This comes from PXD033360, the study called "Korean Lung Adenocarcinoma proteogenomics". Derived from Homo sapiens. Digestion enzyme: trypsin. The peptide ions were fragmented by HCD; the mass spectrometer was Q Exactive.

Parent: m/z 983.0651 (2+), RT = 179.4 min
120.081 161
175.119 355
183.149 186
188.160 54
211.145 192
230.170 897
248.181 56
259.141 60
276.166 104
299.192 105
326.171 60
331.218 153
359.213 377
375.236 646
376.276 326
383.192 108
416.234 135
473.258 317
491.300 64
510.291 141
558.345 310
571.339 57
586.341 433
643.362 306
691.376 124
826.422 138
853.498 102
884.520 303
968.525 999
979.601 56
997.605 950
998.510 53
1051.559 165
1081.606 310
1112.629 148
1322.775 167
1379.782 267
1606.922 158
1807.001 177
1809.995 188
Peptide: (+229.16)-EGGLGPLN(+0.98)IPLLADVTR
Conf.: almost certain
Mods: a TMT 6/10/11-plex tag on the N-terminus and deamidation on N8 | Formula: C85[13C]4H150N21[15N]O27 | Cleavages seen: 11 of 16 | Source protein: Peroxiredoxin-2 (PRDX2, P32119) | Protein positions: 93-109 | Protein's organism: Homo sapiens | Precursor neutral mass: 1964.116 Da | Residues the ladder does not order: P6-L7, P10-D14
Fragment assignments: 968.525 = b8, 997.605 = y9, 230.170 = cleaved tag, 375.236 = y3, 586.341 = b4, 359.213 = b1, 175.119 = y1, 473.258 = b3, 558.345 = a4, 1081.606 = b9, 643.362 = b5, 884.520 = y8, 1379.782 = y13, 211.145 = int(PL), 183.149 = int(PL-CO), 1322.775 = y12, 1606.922 = y16, 331.218 = a1, 1112.629 = y10, 510.291 = int(PLLAD), 416.234 = b2, 383.192 = int(GPLN(+0.98)), 276.166 = y2, 853.498 = b7, 326.171 = int(PLN(+0.98)), 259.141 = y2-NH3, 979.601 = y9-H2O